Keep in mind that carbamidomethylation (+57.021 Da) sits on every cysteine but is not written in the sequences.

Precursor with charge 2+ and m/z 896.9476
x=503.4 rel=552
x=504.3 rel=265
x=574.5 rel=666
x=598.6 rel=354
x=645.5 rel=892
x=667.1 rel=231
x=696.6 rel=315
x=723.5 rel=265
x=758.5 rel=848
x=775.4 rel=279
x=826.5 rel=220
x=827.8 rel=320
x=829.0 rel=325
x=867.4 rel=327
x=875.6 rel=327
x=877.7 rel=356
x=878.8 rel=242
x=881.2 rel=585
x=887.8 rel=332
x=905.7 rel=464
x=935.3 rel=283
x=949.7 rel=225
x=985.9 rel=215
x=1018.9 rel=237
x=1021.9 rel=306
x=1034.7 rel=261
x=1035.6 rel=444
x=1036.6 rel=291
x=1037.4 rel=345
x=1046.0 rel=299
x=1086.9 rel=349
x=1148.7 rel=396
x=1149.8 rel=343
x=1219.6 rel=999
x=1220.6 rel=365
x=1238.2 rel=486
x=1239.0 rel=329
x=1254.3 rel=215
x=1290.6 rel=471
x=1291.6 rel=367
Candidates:
1. (carb)-QDDPFELFIAATNIR: highly likely
PTMs: carbamylation on the N-terminus
Formula: C80H121N21O26
Mass error: +0.8 ppm
Bonds covered: 7 of 14
Protein: RNA cytidine acetyltransferase (NAT10, Q9H0A0)
Residues: 89-103
Stretches of unproven order: Q1-D3, P4-E6, T12-R15
Marked peaks:
1219.6 → b(10)
645.5 → y(6)
758.5 → y(7)
574.5 → y(5)
503.4 → y(4)
1290.6 → b(11)
905.7 → y(8)
1035.6 → b(8)
1148.7 → b(9)
1291.6 → b(11) isotope
1220.6 → b(10) isotope
1149.8 → b(9) isotope
887.8 → parent-H2O++
696.6 → y(12)++
1036.6 → b(8) isotope
775.4 → b(6)
1018.9 → y(9)

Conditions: The study's record names Homo sapiens and Mus musculus. Protease used: trypsin. Fragment tolerance: 0.5 m/z.